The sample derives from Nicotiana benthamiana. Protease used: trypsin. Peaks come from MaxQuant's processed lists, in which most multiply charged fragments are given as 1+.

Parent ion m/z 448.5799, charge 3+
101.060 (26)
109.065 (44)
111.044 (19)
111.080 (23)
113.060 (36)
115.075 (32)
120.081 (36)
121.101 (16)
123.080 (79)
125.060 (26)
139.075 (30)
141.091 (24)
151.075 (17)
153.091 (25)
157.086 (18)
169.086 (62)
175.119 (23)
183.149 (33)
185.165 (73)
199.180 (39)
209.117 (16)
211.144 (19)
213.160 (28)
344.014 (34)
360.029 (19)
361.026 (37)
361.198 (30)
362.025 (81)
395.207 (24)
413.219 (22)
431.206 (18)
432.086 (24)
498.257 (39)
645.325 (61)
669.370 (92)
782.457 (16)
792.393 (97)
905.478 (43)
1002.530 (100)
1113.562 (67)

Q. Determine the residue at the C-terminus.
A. Arginine, R.

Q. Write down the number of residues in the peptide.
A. It contains 10 residues.

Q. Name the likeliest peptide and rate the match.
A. VLEPLFFHWR
Certainty: 0.99

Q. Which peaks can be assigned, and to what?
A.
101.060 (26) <?>
109.065 (44) <?>
111.044 (19) <?>
111.080 (23) <?>
113.060 (36) <?>
115.075 (32) <?>
120.081 (36) <imm F>
121.101 (16) <?>
123.080 (79) <?>
125.060 (26) <?>
139.075 (30) <?>
141.091 (24) <?>
151.075 (17) <?>
153.091 (25) <?>
157.086 (18) <?>
169.086 (62) <?>
175.119 (23) <y1>
183.149 (33) <?>
185.165 (73) <a2>
199.180 (39) <?>
209.117 (16) <?>
211.144 (19) <?>
213.160 (28) <b2>
344.014 (34) <?>
360.029 (19) <?>
361.026 (37) <?>
361.198 (30) <y2>
362.025 (81) <?>
395.207 (24) <?>
413.219 (22) <?>
431.206 (18) <?>
432.086 (24) <?>
498.257 (39) <y3>
645.325 (61) <y4>
669.370 (92) <?>
782.457 (16) <?>
792.393 (97) <y5>
905.478 (43) <y6>
1002.530 (100) <y7>
1113.562 (67) <y8-H2O>

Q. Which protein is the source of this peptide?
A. Sulfite reductase 1 [ferredoxin], chloroplastic (SIR1, O82802, Nicotiana tabacum), residues 599 to 608; it is shared, with other genes numbering 2.